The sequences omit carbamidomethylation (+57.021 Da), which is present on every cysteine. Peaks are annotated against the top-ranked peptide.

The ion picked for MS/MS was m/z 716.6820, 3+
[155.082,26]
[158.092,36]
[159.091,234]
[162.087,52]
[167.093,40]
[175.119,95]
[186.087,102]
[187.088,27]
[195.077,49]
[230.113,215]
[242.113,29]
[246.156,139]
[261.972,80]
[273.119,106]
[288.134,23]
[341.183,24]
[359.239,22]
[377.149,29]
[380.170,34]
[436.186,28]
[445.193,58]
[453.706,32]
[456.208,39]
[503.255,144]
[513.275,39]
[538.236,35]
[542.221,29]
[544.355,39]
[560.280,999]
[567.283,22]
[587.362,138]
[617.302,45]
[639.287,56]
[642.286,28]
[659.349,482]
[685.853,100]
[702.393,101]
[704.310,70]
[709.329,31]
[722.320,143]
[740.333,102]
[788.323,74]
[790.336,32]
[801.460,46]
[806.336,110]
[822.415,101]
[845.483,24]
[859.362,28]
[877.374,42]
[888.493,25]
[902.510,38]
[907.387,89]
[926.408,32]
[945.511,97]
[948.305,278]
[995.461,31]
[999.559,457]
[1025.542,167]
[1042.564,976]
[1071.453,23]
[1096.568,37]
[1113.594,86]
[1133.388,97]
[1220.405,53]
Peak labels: y1 +R (175.119) | y3 +AL (359.239) | y5 +GK(carb) (587.362) | y6 +D (702.393) | y7 +V (801.460) | y8 +S (888.493) | y9 +G (945.511) | y10 +P (1042.564) | y11 +A (1113.594) | b2 +TQ (230.113) | b8 (806.336) | b9 +T (907.387) | y1-NH3 (158.092) | y10-NH3 (1025.542) | y10-NH3++ (513.275) | y11-NH3 (1096.568) | b6-H2O (542.221) | b8-H2O (788.323) | int. PGS (242.113) | int. PGSV (341.183) | int. M(ox)TQ (377.149) | int. PGSVD (456.208)
First choice: TQSAGDVM(ox)TQAPGSVDGK(carb)ALR
How sure: 0.90
Mods: oxidation on M8 and carbamylation on K18; Calculated monoisotopic mass: 2147.0277 Da; Mass error: -1.6 ppm; Backbone bonds with an ion: 12 of 20; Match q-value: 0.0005; Species: Pseudomonas aeruginosa; Order taken from the database: T1-Q2, S3-M8, G17-K18, A19-L20

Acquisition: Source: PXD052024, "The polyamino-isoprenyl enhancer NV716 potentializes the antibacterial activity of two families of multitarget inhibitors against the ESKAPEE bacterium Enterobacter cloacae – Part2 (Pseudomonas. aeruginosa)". Biological source: Pseudomonas aeruginosa BWHPSA046. Recorded for this sample: strain: PAO1; material: total cell lysate; extract: streptavidin enrichment of desthiobiotin-clicked proteins. Peptides were generated by digestion with trypsin. The spectra were recorded on Q Exactive Plus. These are deconvoluted peaks, so an ion of higher charge, the precursor included, can appear at its 1+ m/z.